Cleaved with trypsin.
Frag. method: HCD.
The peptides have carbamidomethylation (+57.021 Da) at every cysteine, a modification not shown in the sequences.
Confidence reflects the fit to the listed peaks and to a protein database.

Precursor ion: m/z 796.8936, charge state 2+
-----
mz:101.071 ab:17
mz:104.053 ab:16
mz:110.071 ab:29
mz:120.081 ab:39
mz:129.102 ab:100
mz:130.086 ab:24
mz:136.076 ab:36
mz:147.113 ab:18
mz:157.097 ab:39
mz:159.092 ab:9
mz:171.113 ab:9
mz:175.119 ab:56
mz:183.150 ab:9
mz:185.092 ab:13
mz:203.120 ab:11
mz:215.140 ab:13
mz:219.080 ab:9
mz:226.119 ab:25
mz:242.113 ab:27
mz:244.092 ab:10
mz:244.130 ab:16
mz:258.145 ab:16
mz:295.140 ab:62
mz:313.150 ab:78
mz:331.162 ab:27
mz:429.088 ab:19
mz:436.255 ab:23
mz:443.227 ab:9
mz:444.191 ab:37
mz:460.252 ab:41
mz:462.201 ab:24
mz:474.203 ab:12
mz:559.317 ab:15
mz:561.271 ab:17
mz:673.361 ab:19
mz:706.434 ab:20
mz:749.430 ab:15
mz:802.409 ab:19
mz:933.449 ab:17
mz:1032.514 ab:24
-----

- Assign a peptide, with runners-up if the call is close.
  [Carbamyl]-ISSMVVMENVGQQK (confident, 99%)

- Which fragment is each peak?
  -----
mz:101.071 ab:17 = immonium Q
mz:104.053 ab:16 = immonium M
mz:110.071 ab:29 = none
mz:120.081 ab:39 = none
mz:129.102 ab:100 = a1+
mz:130.086 ab:24 = y1-NH3+
mz:136.076 ab:36 = none
mz:147.113 ab:18 = y1+
mz:157.097 ab:39 = b1+
mz:159.092 ab:9 = none
mz:171.113 ab:9 = none
mz:175.119 ab:56 = none
mz:183.150 ab:9 = none
mz:185.092 ab:13 = none
mz:203.120 ab:11 = none
mz:215.140 ab:13 = none
mz:219.080 ab:9 = SM internal
mz:226.119 ab:25 = b2-H2O+
mz:242.113 ab:27 = none
mz:244.092 ab:10 = EN internal
mz:244.130 ab:16 = b2+
mz:258.145 ab:16 = y2-NH3+
mz:295.140 ab:62 = none
mz:313.150 ab:78 = b3-H2O+
mz:331.162 ab:27 = b3+
mz:429.088 ab:19 = none
mz:436.255 ab:23 = none
mz:443.227 ab:9 = y4-NH3+
mz:444.191 ab:37 = b4-H2O+
mz:460.252 ab:41 = y4+
mz:462.201 ab:24 = b4+
mz:474.203 ab:12 = VMEN internal
mz:559.317 ab:15 = y5+
mz:561.271 ab:17 = b5+
mz:673.361 ab:19 = y6+
mz:706.434 ab:20 = none
mz:749.430 ab:15 = none
mz:802.409 ab:19 = y7+
mz:933.449 ab:17 = y8+
mz:1032.514 ab:24 = y9+
-----

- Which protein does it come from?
  ATP-dependent DNA helicase Q1 (RECQL, P46063), residues 426 to 439.

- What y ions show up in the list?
  y1, y4, y5, y6, y7, y8 and y9.